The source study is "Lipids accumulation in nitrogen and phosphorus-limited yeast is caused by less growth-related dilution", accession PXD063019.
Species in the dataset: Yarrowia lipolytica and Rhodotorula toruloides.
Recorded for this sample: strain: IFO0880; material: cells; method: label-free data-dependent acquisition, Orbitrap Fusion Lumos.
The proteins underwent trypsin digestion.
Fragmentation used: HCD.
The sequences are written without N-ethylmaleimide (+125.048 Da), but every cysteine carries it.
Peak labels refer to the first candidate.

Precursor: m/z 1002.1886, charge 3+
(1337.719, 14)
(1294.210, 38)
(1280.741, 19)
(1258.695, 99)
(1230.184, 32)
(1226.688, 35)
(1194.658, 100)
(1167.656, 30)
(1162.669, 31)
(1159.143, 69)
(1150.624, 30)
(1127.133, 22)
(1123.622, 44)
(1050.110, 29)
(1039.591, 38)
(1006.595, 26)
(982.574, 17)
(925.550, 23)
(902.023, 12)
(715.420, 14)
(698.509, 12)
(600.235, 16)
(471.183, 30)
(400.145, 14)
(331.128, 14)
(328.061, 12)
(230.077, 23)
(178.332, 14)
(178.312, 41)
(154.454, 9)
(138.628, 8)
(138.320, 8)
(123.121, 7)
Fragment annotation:
715.420,y7
925.550,y9 +PL
982.574,y10 +G
1039.591,y11 +G
1167.656,y12 +Q
1280.741,y13 +L
1006.595,y20++
1050.110,y21++ +S
1123.622,y22++ +M(ox)
1159.143,y23++ +A
1194.658,y24++ +A
1230.184,y25++ +A
1258.695,y26++ +G
1294.210,y27++ +A
1337.719,y28++ +S
230.077,b2 +DN
331.128,b3 +T
1150.624,y12-NH3
1162.669,y24-CH4SO++
1226.688,y26-CH4SO++
400.145,b4-H2O
471.183,b5-H2O
600.235,b7-NH3
First choice: DNTSAGAAAM(ox)SPIASHLLLQGGPLAAQNALK
ID confidence: near certain, 99%
Other possibilities: none found
PTMs: oxidation on M10
Backbone bonds with an ion: 16 of 30
Protein match: BY PROTMAP: gi|472580707|gb|EMS18485.1| Pol II transcription elongation factor [Rhodosporidium toruloides NP11] gi|647402933|emb|CDR49121.1| RHTO0S23e01068g1_1 [Rhodosporidium toruloides] (FGENESH: predicted gene_1.53, A0A0K3C6C1)
Residues: 337-367
Residues the ladder does not order: D1-N2, P12-L18, P23-L24, A25-K31